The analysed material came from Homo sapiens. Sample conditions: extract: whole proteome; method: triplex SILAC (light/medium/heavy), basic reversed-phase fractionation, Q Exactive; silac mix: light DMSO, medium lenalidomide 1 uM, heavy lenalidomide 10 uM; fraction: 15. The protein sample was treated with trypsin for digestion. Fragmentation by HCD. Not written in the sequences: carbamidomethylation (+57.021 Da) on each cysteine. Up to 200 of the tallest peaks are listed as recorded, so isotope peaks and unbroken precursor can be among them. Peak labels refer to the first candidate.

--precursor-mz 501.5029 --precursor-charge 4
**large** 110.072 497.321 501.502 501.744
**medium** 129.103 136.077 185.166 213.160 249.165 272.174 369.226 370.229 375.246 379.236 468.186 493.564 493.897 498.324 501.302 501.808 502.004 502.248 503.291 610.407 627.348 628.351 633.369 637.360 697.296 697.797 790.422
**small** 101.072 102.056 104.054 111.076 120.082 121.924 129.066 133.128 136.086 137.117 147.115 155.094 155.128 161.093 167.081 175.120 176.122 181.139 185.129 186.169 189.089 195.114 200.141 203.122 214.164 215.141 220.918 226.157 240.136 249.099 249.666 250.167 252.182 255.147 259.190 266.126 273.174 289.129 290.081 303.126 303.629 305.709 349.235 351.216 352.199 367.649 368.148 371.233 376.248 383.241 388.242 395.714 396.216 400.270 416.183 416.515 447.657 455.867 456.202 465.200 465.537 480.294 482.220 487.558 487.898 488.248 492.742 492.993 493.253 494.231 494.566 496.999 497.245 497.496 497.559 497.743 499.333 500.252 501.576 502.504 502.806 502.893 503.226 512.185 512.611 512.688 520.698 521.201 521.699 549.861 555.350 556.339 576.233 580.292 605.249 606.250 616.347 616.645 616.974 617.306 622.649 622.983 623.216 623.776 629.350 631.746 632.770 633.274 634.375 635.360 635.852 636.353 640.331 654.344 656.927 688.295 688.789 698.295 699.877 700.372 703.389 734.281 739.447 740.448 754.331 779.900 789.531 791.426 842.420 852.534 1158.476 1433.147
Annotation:
- y1 +R, 175.120
- y2 +P, 272.174
- y3 +K, 400.270
- y4 +P, 497.321
- y4++, 249.165
- y5 +I, 610.407
- y5++, 305.709
- y6 +E, 739.447
- y7 +L, 852.534
- y10++ +CEK, 635.360
- y11++ +E, 699.877
- y12+++ +H, 512.611
- y15+++ +QSD, 622.649
- b2 +HQ, 266.126
- b4 +SD, 468.186
- b5 +H, 605.249
- b5++, 303.126
- b6 +E, 734.281
- b6++, 367.649
- b8++ +CE, 512.185
- b9++ +K, 576.233
- b10++ +L, 632.770
- b11++ +E, 697.296
- b11+++, 465.200
- y2-NH3, 255.147
- y3-NH3, 383.241
- y4-NH3, 480.294
- b2-NH3, 249.099
- b10-H2O++, 623.776
- b11-H2O++, 688.295
- b11-NH3++, 688.789
- precursor-H2O++++, 496.999
- precursor-NH3++++, 497.245
- precursor++++, 501.502
- internal-PK, 226.157
- internal-EC, 290.081
- internal-EKL, 371.233
- imm(Q), 101.072
- imm(E), 102.056
- imm(H), 110.072
- imm(H) isotope, 111.076
- y1 isotope, 176.122
- y4++ isotope, 249.666
- y4++ 2nd isotope, 250.167
- y2 isotope, 273.174
- b5++ isotope, 303.629
- b6++ isotope, 368.148
- b11+++ isotope, 465.537
- precursor-NH3++++ isotope, 497.496
- precursor-NH3++++ 2nd isotope, 497.743
- b8++ isotope, 512.688
- b5 isotope, 606.250
- y15+++ isotope, 622.983
- b10++ isotope, 633.274
- b11++ isotope, 697.797
- b11++ 2nd isotope, 698.295
- y6 isotope, 740.448
Leading candidate: HQSDHECEKLEIPKPR
ID confidence: 99%
Modifications: only the fixed ones
Chemical formula: C84H135N27O28S
Precursor error: +6.7 ppm
Backbone bonds with an ion: 13 of 15
From protein: AN1-type zinc finger protein 1 (ZFAND1, Q8TCF1)
Measured neutral mass: 2001.982 Da
Order not shown by the fragments: S3-D4, C7-E8